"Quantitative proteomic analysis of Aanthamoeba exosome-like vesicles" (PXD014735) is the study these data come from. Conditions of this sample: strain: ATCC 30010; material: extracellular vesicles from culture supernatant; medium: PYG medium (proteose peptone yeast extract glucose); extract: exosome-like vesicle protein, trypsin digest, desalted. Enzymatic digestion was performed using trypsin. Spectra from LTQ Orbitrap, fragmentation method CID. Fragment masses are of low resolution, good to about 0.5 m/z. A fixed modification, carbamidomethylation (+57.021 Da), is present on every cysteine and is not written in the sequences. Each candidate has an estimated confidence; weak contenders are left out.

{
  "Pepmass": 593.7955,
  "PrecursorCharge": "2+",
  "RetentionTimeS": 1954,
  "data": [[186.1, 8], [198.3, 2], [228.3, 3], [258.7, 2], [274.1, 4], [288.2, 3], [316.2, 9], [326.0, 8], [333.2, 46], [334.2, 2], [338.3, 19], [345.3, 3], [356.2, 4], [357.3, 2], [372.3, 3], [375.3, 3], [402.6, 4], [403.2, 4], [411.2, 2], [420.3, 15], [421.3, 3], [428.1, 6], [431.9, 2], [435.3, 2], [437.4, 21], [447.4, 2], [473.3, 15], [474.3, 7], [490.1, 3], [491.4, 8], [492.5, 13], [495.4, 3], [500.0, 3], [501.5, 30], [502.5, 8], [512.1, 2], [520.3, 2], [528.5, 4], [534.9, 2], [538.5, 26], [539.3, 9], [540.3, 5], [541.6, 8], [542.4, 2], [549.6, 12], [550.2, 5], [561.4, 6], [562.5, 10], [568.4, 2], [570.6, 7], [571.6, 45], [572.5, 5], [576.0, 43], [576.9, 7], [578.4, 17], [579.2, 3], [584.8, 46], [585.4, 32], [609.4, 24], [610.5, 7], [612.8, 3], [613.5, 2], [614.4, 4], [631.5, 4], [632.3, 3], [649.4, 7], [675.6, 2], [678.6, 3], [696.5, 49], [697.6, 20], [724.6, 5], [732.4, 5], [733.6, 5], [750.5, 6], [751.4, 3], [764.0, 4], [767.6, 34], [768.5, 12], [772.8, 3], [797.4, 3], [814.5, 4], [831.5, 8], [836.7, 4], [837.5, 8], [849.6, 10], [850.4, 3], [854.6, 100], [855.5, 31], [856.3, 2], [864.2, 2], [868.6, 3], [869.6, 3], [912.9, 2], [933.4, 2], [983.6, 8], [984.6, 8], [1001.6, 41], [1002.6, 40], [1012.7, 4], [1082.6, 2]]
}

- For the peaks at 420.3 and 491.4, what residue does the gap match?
  With a residue mass of 71.0, alanine (A) matches the gap of 71.1.

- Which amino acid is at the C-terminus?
  R = arginine.

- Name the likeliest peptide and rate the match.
  NAFSASATVYR (confident)

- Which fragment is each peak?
    854.6 y8
  696.5 y6
  333.2 b3
  584.8 parent-H2O^2+
  1001.6 y9
  767.6 y7
  855.5 y8 iso1
  501.5 y9^2+
  538.5 y4
  609.4 y5
  437.4 y3
  697.6 y6 iso1
  338.3 y2
  578.4 b6
  420.3 b4
  473.3 b5-H2O
  492.5 y9-H2O^2+
  768.5 y7 iso1
  849.6 b9
  539.3 y4 iso1
  316.2 b3-NH3
  831.5 b9-H2O
  984.6 y9-NH3 or a10
  837.5 y8-NH3
  186.1 b2
  491.4 b5
  983.6 y9-H2O
  649.4 b7
  610.5 y5 iso1
  561.4 b6-NH3
  732.4 b8-H2O
  403.2 b4-NH3
  1012.7 b10
  678.6 y6-H2O
  421.3 b4 iso1

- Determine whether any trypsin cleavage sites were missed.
  None were missed.

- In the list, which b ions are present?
  b2, b3, b4, b5, b6, b7, b9 and b10.